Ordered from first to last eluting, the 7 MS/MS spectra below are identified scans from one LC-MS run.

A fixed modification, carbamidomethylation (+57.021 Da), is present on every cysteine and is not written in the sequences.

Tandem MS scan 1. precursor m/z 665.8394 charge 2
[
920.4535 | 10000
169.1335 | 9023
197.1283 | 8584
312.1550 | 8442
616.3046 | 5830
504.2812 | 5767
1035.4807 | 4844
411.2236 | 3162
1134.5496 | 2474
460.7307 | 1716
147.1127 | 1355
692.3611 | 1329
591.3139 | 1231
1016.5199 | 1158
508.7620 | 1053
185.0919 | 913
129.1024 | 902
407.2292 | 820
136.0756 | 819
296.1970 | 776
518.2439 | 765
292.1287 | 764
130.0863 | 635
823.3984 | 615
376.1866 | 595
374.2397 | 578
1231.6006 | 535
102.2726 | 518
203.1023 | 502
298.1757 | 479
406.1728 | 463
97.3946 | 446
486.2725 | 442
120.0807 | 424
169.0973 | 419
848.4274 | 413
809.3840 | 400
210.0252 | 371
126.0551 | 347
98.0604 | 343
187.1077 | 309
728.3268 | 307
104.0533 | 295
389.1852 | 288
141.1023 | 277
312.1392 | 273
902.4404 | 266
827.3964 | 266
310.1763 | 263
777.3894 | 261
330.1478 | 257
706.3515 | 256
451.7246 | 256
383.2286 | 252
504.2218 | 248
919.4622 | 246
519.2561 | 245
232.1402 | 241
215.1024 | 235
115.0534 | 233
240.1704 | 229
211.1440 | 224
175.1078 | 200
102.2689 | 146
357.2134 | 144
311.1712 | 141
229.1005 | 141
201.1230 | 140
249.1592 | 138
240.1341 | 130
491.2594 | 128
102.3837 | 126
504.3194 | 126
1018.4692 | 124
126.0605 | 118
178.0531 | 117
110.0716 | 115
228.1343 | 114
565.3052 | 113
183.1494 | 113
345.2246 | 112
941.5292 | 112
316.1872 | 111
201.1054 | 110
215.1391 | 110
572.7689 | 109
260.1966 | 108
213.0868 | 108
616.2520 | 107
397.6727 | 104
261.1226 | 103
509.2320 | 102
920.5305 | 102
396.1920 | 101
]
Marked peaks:
147.11,y1 +K
310.18,y2 +Y
407.23,y3 +P
504.28,y4 +P
591.31,y5 +S
692.36,y6 +T
823.40,y7 +M
920.45,y8 +P
460.73,y8(2+)
1035.48,y9 +D
518.24,y9(2+)
1134.55,y10 +V
1231.60,y11 +P
616.30,y11(2+)
197.13,b2 +VP
296.20,b3 +V
411.22,b4 +D
827.40,b8
129.10,y1-H2O
130.09,y1-NH3
486.27,y4-H2O
902.44,y8-H2O
451.72,y8-H2O(2+)
809.38,b8-H2O
169.13,a2
383.23,a4
185.09,internal-SP
187.11,internal-VD-CO
201.11,internal-PM-CO
213.09,internal-DP
215.10,internal-VD
229.10,internal-PM
261.12,internal-PY
312.14,internal-PMT-H2O
312.16,internal-PVD
330.15,internal-PMT
104.05,immonium M
136.08,immonium Y
Sequence: VPVDPMTSPPYK (prob. 0.99)
Calculated mass: 1329.6639 Da
Explained intensity: 83%
From protein: Serine protease (PLOB_00008936, A0ABN8QNN2)
Measured neutral mass: 1329.664 Da

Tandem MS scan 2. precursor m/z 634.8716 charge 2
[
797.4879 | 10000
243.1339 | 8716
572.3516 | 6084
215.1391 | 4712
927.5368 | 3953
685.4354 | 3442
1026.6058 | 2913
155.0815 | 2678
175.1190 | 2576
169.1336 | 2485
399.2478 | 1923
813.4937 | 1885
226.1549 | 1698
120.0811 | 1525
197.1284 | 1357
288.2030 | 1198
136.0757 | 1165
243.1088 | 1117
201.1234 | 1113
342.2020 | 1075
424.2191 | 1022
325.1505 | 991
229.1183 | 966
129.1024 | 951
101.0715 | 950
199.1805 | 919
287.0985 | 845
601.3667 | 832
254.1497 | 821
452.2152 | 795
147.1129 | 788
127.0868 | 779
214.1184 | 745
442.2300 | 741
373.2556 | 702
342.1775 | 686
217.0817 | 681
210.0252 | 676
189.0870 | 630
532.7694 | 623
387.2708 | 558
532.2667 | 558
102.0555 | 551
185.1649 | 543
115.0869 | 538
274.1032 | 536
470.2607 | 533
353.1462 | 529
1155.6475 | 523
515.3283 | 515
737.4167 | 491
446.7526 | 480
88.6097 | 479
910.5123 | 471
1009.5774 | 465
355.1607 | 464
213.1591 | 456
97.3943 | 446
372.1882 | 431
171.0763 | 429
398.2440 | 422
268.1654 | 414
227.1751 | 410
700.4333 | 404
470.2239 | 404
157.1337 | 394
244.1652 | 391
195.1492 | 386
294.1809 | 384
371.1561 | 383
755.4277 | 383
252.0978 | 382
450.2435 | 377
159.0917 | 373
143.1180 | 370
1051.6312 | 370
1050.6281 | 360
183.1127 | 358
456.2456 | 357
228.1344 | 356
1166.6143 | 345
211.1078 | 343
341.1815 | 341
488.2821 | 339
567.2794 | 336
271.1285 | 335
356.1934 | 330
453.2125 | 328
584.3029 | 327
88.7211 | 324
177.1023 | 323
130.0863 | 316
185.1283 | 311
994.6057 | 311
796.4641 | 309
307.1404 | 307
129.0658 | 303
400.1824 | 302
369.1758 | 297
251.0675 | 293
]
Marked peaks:
175.12,y1 +R
288.20,y2 +L
387.27,y3 +V
515.33,y4 +Q
572.35,y5 +G
685.44,y6 +L
813.49,y7 +Q
927.54,y8 +N
1026.61,y9 +V
1155.65,y10 +E
243.13,b2 +IE
342.20,b3 +V
456.25,b4 +N
584.30,b5 +Q
796.46,y7-NH3
910.51,y8-NH3
1009.58,y9-NH3
567.28,b5-NH3
215.14,a2
342.18,internal-VNQ
356.19,internal-NQL
101.07,immonium Q
102.06,immonium E
Sequence: IEVNQLGQVLR (prob. 0.99)
Calculated mass: 1267.7248 Da
Explained intensity: 42%
From protein: EF-hand domain-containing protein (PLOB_00042847, A0ABN8N5X1)
Measured neutral mass: 1267.729 Da
Probably co-isolated: TDGPVPVIDVVR/2 at m/z 633.86, with b2 217.08, b3 274.10, b4 371.16, y3 373.26, b5 470.22, y4 488.28, y5 601.37, y6 700.43, y7 797.49, y10 1050.63

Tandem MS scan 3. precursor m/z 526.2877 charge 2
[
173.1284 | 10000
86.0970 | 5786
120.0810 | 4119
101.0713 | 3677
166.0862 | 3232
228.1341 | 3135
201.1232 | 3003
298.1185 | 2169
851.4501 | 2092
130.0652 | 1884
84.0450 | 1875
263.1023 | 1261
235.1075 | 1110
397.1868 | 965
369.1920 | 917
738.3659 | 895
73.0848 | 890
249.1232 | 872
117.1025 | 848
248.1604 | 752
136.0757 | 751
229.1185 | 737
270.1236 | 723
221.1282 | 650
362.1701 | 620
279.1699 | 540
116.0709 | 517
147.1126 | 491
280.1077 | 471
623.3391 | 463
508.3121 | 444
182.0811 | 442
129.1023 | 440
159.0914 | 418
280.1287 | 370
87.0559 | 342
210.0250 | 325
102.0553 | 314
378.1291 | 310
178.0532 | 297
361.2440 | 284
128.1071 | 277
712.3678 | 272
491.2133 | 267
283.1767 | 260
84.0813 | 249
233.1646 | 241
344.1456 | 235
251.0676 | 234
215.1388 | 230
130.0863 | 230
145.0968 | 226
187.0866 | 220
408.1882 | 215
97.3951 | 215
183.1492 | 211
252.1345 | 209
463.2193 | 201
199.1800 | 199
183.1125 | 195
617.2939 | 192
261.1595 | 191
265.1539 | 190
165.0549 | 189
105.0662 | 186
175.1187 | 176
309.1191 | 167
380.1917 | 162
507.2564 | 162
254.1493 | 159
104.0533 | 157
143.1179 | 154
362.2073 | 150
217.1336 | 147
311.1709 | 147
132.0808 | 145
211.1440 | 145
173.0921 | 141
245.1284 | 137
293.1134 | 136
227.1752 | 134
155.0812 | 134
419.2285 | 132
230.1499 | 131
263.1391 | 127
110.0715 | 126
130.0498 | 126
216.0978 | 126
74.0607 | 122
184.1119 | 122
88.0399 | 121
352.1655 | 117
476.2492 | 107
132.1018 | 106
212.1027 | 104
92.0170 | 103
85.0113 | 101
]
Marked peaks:
147.11,y1 +K
248.16,y2 +T
361.24,y3 +L
508.31,y4 +F
623.34,y5 +D
738.37,y6 +D
851.45,y7 +L
201.12,b2 +SI
129.10,y1-H2O
130.09,y1-NH3
230.15,y2-H2O
183.11,b2-H2O
173.13,a2
199.18,internal-IL-CO
215.14,internal-LT
227.18,internal-IL
229.12,internal-LD
233.16,internal-FL-CO
235.11,internal-DF-CO
261.16,internal-FL
263.10,internal-DF
344.15,internal-LDD
362.21,internal-FLT
378.13,internal-DDF
491.21,internal-LDDF
74.06,immonium T
84.08,immonium K-NH3
86.10,immonium L/I
88.04,immonium D
120.08,immonium F
Sequence: SILDDFLTK (prob. 0.99)
Calculated mass: 1050.5597 Da
Explained intensity: 50%
From protein: Aldehyde dehydrogenase domain-containing protein (PLOB_00047840, A0ABN8N1V2)
Measured neutral mass: 1050.561 Da

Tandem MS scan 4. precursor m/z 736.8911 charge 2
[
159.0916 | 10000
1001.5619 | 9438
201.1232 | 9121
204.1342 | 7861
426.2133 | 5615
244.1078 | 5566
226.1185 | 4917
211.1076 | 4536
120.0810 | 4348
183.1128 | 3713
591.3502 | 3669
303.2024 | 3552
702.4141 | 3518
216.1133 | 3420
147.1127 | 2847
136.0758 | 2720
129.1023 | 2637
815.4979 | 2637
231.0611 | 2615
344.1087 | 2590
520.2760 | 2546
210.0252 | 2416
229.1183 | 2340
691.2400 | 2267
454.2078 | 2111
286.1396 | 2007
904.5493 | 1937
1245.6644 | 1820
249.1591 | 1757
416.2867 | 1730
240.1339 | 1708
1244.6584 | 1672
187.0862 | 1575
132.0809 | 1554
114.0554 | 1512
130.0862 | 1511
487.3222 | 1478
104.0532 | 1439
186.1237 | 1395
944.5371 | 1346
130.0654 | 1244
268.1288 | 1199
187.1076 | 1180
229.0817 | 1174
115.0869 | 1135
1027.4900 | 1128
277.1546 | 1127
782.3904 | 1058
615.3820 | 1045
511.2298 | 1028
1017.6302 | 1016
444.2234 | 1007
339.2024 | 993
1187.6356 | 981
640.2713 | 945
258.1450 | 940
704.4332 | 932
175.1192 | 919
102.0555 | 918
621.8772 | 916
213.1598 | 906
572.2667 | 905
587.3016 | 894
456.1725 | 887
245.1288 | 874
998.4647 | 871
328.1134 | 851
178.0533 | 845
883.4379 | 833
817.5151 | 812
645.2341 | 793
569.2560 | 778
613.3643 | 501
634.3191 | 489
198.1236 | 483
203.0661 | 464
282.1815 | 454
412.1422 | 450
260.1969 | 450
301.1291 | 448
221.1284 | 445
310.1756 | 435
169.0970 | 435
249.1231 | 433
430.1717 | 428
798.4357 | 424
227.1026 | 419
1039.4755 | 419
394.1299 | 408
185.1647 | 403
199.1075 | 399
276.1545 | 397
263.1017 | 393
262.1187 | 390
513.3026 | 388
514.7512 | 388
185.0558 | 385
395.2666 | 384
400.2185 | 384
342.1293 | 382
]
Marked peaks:
147.11,y1 +K
204.13,y2 +G
303.20,y3 +V
416.29,y4 +L
487.32,y5 +A
615.38,y6 +Q
702.41,y7 +S
815.50,y8 +L
944.54,y9 +E
1001.56,y10 +G
1187.64,y11 +W
1244.66,y12 +G
229.12,b2 +EV
286.14,b3 +G
129.10,y1-H2O
130.09,y1-NH3
186.12,y2-H2O
187.11,y2-NH3
211.11,b2-H2O
268.13,b3-H2O
454.21,b4-H2O
511.23,b5-H2O
640.27,b6-H2O
1039.48,b10-H2O
102.06,a1
201.12,a2
258.15,a3
185.16,internal-LV-CO
213.16,internal-LV
216.11,internal-GW-CO
244.11,internal-GW
301.13,internal-GWG
400.22,internal-LSQA
430.17,internal-GWGE
159.09,immonium W
1245.66,y12 M+1
Sequence: EVGWGELSQALVGK (prob. 0.99)
Calculated mass: 1471.7671 Da
Explained intensity: 54%
From protein: Gasdermin pore forming domain-containing protein (PLOB_00033648, A0ABN8P0L2)
Measured neutral mass: 1471.768 Da

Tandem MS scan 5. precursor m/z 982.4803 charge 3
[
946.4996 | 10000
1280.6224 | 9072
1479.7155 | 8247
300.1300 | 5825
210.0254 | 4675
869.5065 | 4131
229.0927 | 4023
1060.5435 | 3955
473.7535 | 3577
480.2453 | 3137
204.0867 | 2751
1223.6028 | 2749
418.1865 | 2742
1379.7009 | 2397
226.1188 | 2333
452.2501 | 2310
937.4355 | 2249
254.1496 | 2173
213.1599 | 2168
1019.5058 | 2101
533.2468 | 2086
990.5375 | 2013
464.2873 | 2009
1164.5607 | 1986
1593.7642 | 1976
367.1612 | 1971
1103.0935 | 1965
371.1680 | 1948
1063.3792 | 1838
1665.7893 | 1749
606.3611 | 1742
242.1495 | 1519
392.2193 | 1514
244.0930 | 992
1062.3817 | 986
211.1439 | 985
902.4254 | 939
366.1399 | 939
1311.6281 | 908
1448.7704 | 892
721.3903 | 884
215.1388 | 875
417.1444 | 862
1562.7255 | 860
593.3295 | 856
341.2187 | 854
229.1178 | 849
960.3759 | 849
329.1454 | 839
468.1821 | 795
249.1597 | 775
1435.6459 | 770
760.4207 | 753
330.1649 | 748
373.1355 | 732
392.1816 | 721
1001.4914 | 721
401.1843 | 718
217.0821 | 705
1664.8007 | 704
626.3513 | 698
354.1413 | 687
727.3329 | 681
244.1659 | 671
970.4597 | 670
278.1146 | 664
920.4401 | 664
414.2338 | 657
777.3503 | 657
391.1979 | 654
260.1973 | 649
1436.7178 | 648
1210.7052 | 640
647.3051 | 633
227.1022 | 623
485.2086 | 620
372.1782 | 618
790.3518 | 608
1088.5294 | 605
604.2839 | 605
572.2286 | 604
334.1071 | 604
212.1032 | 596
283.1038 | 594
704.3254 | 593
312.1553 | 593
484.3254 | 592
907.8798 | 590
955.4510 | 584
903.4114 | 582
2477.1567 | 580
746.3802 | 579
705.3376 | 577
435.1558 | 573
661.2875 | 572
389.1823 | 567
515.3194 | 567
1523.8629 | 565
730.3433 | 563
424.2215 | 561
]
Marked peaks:
260.20,y2 +IK
464.29,y4 +GF
606.36,y6 +AA
721.39,y7 +D
946.50,y9 +PQ
473.75,y9(2+)
1060.54,y10 +N
1223.60,y11 +Y
1280.62,y12 +G
1379.70,y13 +V
920.44,b8
1019.51,b9 +V
955.45,y18-NH3(2+)
254.15,b3-H2O
661.29,b6-NH3
902.43,b8-H2O
903.41,b8-NH3
1001.49,b9-H2O
1088.53,b10-H2O
1435.65,b13-H2O
244.17,a3
312.16,internal-DTL-H2O
330.16,internal-DTL
334.11,internal-SMD
372.18,internal-EEL
373.14,internal-NEE
391.20,internal-LYN
435.16,internal-SMDT
Sequence: ASLYNEELVSMDTLVGYNPQDAAGFIK (prob. 0.90)
Calculated mass: 2944.4164 Da
Explained intensity: 34%
From protein: argininosuccinate synthase (PLOB_00000660, A0ABN8N4B7)
Measured neutral mass: 2944.419 Da

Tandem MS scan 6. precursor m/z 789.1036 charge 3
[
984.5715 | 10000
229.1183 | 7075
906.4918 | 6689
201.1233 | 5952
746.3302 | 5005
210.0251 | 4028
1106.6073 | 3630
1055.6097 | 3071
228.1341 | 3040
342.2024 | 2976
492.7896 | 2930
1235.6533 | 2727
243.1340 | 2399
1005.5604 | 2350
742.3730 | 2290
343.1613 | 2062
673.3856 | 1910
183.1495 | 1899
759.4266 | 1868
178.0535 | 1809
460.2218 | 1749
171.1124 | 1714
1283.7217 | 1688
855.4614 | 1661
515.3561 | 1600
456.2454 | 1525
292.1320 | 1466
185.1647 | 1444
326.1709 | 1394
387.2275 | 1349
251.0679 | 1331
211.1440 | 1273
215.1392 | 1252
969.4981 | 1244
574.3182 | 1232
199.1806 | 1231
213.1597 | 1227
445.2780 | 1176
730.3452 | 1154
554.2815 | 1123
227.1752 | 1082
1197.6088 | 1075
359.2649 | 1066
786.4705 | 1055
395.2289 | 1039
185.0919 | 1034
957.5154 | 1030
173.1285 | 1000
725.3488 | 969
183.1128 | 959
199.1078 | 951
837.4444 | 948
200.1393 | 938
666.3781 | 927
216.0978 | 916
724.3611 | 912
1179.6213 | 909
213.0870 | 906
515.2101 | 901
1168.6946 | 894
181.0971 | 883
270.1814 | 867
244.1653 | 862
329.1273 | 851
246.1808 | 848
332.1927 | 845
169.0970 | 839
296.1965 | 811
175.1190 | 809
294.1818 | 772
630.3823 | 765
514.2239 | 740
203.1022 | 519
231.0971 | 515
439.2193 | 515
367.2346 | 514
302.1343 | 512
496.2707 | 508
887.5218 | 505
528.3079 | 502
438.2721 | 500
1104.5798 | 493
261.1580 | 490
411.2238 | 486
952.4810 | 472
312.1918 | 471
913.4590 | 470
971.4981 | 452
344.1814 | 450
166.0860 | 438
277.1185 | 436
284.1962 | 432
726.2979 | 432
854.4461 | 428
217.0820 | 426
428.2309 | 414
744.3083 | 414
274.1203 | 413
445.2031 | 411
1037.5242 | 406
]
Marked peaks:
261.16,y3 +GGK
332.19,y4 +A
445.28,y5 +L
574.32,y6 +E
673.39,y7 +V
786.47,y8 +I
887.52,y9 +T
984.57,y10 +P
492.79,y10(2+)
1055.61,y11 +A
528.31,y11(2+)
1168.69,y12 +I
1283.72,y13 +D
445.20,b4
742.37,b7 +SPI
855.46,b8 +L
969.50,b9 +N
1197.61,b11 +ID
213.09,b2-NH3
514.22,b5-H2O
515.21,b5-NH3
724.36,b7-H2O
725.35,b7-NH3
837.44,b8-H2O
952.48,b9-NH3
294.18,internal-PTI-H2O
312.19,internal-PTI
342.20,internal-IDI
343.16,internal-NID
438.27,internal-PILN
456.25,internal-LNID
666.38,internal-PILNID
Sequence: QTSQSPILNIDIAPTIVELAGGK (prob. 0.99)
Calculated mass: 2364.2900 Da
Explained intensity: 33%
From protein: Sulfatase N-terminal domain-containing protein (PLOB_00033185, A0ABN8NZ64)
Measured neutral mass: 2364.289 Da

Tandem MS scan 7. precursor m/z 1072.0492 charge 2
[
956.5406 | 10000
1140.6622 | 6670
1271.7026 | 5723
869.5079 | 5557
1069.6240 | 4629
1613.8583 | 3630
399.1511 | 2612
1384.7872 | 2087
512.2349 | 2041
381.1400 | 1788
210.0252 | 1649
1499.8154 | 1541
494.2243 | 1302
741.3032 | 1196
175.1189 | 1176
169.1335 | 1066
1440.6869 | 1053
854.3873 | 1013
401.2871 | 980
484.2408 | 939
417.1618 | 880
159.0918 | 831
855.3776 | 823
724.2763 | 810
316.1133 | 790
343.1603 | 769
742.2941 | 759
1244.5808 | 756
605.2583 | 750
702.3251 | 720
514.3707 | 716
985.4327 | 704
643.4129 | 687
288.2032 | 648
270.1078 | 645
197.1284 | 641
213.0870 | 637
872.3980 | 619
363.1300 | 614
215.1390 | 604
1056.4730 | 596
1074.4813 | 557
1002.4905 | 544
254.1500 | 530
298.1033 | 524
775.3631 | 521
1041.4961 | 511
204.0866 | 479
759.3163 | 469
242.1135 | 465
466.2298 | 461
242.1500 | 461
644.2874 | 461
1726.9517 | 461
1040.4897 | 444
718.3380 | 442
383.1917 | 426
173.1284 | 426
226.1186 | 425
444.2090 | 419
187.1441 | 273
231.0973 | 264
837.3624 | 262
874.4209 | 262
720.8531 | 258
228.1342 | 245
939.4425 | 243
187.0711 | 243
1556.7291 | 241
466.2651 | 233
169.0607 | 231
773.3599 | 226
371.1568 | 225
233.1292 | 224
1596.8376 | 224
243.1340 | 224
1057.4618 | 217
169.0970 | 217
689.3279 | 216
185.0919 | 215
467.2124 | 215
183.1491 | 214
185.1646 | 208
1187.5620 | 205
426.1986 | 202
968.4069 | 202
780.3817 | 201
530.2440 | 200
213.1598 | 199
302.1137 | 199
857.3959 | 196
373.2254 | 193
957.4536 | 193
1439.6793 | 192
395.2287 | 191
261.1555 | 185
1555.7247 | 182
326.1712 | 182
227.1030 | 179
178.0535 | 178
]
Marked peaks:
175.12,y1 +R
288.20,y2 +L
401.29,y3 +L
514.37,y4 +I
643.41,y5 +E
869.51,y7 +PE
956.54,y8 +S
1069.62,y9 +L
1140.66,y10 +A
1271.70,y11 +M
1384.79,y12 +L
1499.82,y13 +D
1613.86,y14 +N
1726.95,y15 +I
187.07,b2 +EG
316.11,b3 +E
417.16,b4 +T
530.24,b5 +I
644.29,b6 +N
759.32,b7 +D
872.40,b8 +L
1074.48,b10 +MA
1187.56,b11 +L
1596.84,y14-NH3
169.06,b2-H2O
298.10,b3-H2O
399.15,b4-H2O
512.23,b5-H2O
741.30,b7-H2O
742.29,b7-NH3
854.39,b8-H2O
855.38,b8-NH3
985.43,b9-H2O
1056.47,b10-H2O
185.09,internal-SP
187.14,internal-TI-CO
197.13,internal-TI-H2O
213.09,internal-ET-H2O
215.14,internal-TI
227.10,internal-PE
228.13,internal-IN
231.10,internal-ET
243.13,internal-EI
343.16,internal-IND
444.21,internal-TIND
Sequence: EGETINDLMALSPEEILLR (prob. 0.99)
Calculated mass: 2142.0878 Da
Explained intensity: 72%
From protein: Plastin-3 (PLOB_00006418, A0ABN8N8U2)
Measured neutral mass: 2142.084 Da

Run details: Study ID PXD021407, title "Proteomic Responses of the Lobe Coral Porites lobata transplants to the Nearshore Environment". Organism of origin: Porites lobata. Coral host S9 fraction in 6 M urea, centrifuged to remove zooxanthellae; reduced, alkylated, trypsin-digested; nanoLC C18 (5-35% acetonitrile, 90 min) on Q Exactive, top-20 DDA, triplicate injections, QC every 5th injection. Sample conditions: material: coral fragment; extract: host S9 post-mitochondrial protein fraction, tryptic digest. The digest was prepared with trypsin. Tandem mass spectra were obtained on Q Exactive by means of HCD fragmentation.